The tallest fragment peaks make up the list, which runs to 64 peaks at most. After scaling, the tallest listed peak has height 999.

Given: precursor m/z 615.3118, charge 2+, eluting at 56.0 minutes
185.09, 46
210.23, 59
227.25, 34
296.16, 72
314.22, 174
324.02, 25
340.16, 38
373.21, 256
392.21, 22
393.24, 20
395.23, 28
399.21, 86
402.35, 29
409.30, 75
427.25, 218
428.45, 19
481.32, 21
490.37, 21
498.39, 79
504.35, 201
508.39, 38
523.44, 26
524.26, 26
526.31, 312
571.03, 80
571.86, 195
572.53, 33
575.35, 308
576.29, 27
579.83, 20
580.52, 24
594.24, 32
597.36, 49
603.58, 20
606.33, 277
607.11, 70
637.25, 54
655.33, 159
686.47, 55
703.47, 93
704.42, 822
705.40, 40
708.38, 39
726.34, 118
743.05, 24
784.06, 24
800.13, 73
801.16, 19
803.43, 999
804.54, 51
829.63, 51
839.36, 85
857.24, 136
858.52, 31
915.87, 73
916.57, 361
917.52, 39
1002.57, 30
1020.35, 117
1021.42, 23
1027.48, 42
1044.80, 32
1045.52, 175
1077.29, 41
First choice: SPELVEAMYGK[Label:13C(6)] (0.99)
Formula: C48[13C]6H86N12O18S
Explained intensity: 79%
Bond coverage: 9 of 10
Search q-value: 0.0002
Measured neutral mass: 1228.609 Da
Order not fixed by the main ion series: G10-K11
Interpreted peaks:
185.09,b2
210.23,y2
296.16,b3-H2O
314.22,b3
373.21,y3
399.21,a4
402.35,y7++
409.30,b4-H2O
427.25,b4
428.45,b4 13C
504.35,y4
508.39,b5-H2O
523.44,y9++
526.31,b5
571.86,y10++
575.35,y5
576.29,y5 13C
606.33,precursor-H2O++
637.25,b6-H2O
655.33,b6
704.42,y6
705.40,y6 13C
708.38,b7-H2O
726.34,b7
803.43,y7
804.54,y7 13C
839.36,b8-H2O
916.57,y8
917.52,y8 13C
1002.57,b9-H2O
1027.48,y9-H2O
1045.52,y9

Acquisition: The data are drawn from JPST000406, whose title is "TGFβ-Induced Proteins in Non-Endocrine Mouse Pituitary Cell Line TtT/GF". Sampled organism(s): Mus musculus. Sample conditions: strain: TtT/GF; material: cultured cells; silac mix: vehicle (light) and TGFβ (heavy); fraction: fraction 4. Cleaved with trypsin. The data come from LTQ Orbitrap. MS2 resolution: low (0.5 m/z tolerance).